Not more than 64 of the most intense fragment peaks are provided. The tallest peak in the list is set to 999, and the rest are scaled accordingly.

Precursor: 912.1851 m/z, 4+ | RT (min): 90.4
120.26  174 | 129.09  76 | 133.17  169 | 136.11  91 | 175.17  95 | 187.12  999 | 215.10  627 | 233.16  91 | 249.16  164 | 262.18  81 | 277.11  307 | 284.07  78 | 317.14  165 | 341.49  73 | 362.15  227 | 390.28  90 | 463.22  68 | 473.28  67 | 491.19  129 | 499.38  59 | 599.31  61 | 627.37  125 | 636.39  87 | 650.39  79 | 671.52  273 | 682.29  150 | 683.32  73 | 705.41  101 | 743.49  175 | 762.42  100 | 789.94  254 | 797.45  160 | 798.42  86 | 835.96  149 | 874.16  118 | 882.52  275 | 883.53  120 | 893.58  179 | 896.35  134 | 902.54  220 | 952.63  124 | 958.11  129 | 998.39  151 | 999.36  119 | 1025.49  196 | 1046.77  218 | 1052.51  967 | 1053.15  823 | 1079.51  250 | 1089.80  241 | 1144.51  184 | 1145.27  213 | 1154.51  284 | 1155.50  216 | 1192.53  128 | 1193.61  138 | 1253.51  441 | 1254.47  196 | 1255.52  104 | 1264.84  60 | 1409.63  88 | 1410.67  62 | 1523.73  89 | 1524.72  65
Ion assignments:
175.17 y1 +R
262.18 y2 +S
390.28 y3 +K
682.29 y5 +YE
341.49 y5^2+
797.45 y6 +D
896.35 y7 +V
1025.49 y8 +E
1154.51 y9 +E
1253.51 y10 +V
1409.63 y12 +GV
705.41 y12^2+
1523.73 y13 +N
762.42 y13^2+
835.96 y14^2+ +F
893.58 y15^2+ +D
1079.51 y19^2+
958.11 y25^3+
1052.51 y28^3+ +PGE
1144.51 y30^3+ +FE
215.10 b2 +TL
362.15 b3 +F
491.19 b4 +E
473.28 b4-18
187.12 a2
463.22 a4
627.37 y10^2+ or b6-18
136.11 immonium Y
683.32 y5 isotope
798.42 y6 isotope
1155.50 y9 isotope
1254.47 y10 isotope
1410.67 y12 isotope
1524.72 y13 isotope
Likeliest peptide: TLFEPGEMVRVNDGPFADFNGVVEEVDYEKSR
Probability: 0.99
Modifications: none
Theoretical neutral mass: 3644.7093 Da
Mass error: +0.5 ppm
Share of listed intensity explained: 57%
Cleavages seen: 18 of 31
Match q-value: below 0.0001
Neutral mass: 3644.711 Da
Order not shown by the fragments: T1-L2, P5-E7, M8-D13, G14-A17, G21-V22, Y28-E29

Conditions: Proteins were subjected to digestion with trypsin. Acquisition: HCD on Orbitrap Fusion. Fragments were measured at unit resolution, so match them within 0.5 m/z.